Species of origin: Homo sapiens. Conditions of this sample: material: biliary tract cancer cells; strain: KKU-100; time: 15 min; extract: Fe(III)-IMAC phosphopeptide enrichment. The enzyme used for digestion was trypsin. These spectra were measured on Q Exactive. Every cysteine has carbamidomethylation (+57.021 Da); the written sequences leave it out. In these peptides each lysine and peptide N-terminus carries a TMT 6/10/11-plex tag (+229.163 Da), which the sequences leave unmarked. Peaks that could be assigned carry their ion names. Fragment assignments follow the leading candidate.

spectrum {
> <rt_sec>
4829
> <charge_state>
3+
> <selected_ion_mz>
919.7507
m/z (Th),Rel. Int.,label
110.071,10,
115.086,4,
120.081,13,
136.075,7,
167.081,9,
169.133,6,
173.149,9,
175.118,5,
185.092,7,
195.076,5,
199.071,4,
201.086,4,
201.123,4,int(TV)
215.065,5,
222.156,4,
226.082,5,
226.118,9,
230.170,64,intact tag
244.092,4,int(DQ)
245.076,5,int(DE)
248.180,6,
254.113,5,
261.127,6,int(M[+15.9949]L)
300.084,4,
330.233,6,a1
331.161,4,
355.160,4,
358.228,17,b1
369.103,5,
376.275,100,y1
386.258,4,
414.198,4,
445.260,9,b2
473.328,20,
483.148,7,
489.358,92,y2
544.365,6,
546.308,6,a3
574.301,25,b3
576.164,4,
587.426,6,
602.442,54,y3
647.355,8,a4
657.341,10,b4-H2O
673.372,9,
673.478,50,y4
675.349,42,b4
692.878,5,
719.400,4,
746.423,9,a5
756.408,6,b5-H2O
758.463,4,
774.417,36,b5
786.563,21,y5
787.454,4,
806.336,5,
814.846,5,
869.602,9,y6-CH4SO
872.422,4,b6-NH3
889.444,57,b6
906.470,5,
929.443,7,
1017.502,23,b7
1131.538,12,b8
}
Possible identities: {"QSETVDQNS[+79.9663]DS[+79.9663]DEM[+15.9949]LAILK": "very high"}
PTMs: phosphorylation on S9, phosphorylation on S11 and oxidation on M14
Formula: C102[13C]8H185N25[15N]2O48P2S
Theoretical neutral mass: 2756.2270 Da
Precursor error: +1.2 ppm
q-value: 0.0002
Protein match: Transcriptional regulator ATRX (ATRX, P46100)
Protein positions: 721-739
Species: Homo sapiens
Precursor neutral mass: 2756.230 Da